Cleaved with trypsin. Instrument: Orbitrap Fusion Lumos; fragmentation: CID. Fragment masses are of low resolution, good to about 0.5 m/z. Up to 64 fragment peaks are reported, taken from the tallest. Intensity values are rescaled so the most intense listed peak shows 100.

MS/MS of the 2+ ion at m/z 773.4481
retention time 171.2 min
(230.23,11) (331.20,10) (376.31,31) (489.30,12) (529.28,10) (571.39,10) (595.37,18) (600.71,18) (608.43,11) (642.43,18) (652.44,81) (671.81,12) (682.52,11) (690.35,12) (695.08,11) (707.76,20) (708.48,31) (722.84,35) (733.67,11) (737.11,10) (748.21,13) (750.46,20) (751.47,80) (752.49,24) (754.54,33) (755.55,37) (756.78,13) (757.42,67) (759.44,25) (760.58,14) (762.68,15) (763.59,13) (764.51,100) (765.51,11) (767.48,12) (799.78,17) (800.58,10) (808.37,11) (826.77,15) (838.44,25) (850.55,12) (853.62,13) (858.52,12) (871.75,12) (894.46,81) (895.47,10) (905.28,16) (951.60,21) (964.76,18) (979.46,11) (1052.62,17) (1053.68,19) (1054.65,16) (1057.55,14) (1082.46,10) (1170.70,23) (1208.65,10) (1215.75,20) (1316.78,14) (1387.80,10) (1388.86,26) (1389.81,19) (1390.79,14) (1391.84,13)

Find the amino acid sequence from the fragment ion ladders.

From precursor m/z 773.4481 and charge 2+, the neutral mass comes to 1544.882 Da.

Here is the y series, read from the C-terminus and starting from water plus a proton (19.018):
y1 376.31: +357.29 = K(+229.16)
y2 489.30: +112.99 = L/I
y3 652.44: +163.14 = Y
y4 767.48: +115.04 = D
y5 838.44: +70.96 = A
y6 951.60: +113.16 = L/I
y7 1052.62: +101.02 = T
y8 1215.75: +163.13 = Y
Step from the last y ion to MH+: 330.14 = T with the terminal +229.16

b ions in order from the N-terminus, measured from a proton (1.007):
b1 331.20: +330.19 = T with the terminal +229.16
b3 595.37: +264.17 = a gap (could be T + Y, in either order)
b4 708.48: +113.11 = L/I
b(n) 894.46: +185.98 = a gap (could be W, or A + D, or E + G, or S + V, in either order)
b(n) 1057.55: +163.09 = Y
b(n) 1170.70: +113.15 = L/I
Difference between MH+ less water and the last b ion: 357.18 = K(+229.16)

Sequence matched: (tmt)-TYTLADYLK(tmt) (theoretical mass 1544.886 Da). The mass differences alone cannot distinguish L from I.

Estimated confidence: 0.99
Assigned peaks: y1 +K(tmt) 376.31, y2 +L 489.30, y3 +Y 652.44, y4 +D 767.48, y5 +A 838.44, y6 +L 951.60, y7 +T 1052.62, y8 +Y 1215.75, y8++ 608.43, b1 +(tmt)-T 331.20, b3 +YT 595.37, b4 +L 708.48, b6 +AD 894.46, b7 +Y 1057.55, b8 +L 1170.70, y4-NH3 750.46, b4-H2O 690.35, a5 751.47, precursor-H2O++ 764.51, b6 13C 895.47